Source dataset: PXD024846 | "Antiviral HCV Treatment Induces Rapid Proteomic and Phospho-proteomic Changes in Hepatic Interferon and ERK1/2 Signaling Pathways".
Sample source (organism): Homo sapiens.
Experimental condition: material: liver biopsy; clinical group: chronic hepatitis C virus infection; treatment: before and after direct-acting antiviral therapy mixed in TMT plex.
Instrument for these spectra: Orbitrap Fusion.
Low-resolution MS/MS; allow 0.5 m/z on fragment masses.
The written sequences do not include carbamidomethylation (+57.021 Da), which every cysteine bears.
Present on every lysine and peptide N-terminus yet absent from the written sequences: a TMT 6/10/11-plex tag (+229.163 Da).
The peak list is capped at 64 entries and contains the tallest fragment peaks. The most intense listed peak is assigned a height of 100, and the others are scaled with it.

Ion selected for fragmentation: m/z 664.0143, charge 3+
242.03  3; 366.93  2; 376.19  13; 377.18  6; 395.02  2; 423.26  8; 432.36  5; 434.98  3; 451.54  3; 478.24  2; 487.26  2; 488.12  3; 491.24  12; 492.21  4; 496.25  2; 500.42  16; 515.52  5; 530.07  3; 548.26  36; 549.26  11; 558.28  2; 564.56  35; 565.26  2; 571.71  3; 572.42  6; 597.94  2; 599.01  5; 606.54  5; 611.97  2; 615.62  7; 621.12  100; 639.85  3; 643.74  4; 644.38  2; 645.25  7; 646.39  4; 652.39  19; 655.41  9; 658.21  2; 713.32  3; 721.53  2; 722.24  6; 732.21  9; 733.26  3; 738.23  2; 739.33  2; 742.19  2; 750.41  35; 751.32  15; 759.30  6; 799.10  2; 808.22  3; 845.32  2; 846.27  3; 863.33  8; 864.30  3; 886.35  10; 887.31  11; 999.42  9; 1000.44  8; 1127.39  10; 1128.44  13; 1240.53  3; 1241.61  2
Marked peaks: 376.19: y1, 491.24: y2, 548.26: y3, 863.33: y6, 432.36: y6(2+), 496.25: y7(2+), 739.33: b4, 886.35: b5, 999.42: b6, 500.42: b6(2+), 1127.39: b7, 564.56: b7(2+), 1240.53: b8, 621.12: b8(2+), 645.25: y4-H2O, 423.26: y6-H2O(2+), 722.24: b4-NH3, 571.71: b8-H3PO4(2+), 655.41: b9-H2O(2+), 750.41: b11(2+) or y5, 549.26: y3 isotope, 864.30: y6 isotope, 1241.61: b8 isotope
Peptide candidates:
#1 LS[Phospho]QTFLQLSDGDK (tentative)
#2 LSQT[Phospho]FLQLSDGDK (tentative)
Organism: Homo sapiens